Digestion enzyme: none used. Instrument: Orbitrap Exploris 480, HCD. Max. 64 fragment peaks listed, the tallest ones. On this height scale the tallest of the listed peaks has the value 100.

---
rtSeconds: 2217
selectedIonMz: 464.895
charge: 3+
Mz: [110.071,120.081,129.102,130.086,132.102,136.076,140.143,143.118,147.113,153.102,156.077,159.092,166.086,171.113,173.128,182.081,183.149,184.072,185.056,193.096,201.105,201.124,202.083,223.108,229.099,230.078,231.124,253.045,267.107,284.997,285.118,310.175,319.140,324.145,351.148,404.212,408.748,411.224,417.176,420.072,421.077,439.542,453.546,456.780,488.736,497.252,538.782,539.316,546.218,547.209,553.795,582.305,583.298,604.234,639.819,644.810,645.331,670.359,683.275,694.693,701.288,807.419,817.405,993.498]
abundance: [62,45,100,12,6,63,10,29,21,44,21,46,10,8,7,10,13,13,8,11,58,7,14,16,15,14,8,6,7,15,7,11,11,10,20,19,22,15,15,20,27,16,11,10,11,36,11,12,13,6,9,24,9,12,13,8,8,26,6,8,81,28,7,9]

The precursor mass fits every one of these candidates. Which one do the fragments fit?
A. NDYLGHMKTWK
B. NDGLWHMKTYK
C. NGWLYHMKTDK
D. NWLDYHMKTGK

B (NDGLWHMKTYK).

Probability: 99%
Ions assigned:
* 110.071 = immonium H
* 129.102 = y1-H2O
* 130.086 = y1-NH3
* 136.076 = immonium Y
* 147.113 = y1
* 159.092 = immonium W
* 202.083 = a2
* 230.078 = b2
* 310.175 = y2
* 404.212 = y6++
* 411.224 = y3
* 488.736 = y7-NH3++
* 497.252 = y7++
* 539.316 = y4
* 553.795 = y8++
* 582.305 = y9++
* 639.819 = y10++
* 670.359 = y5
* 807.419 = y6
* 993.498 = y7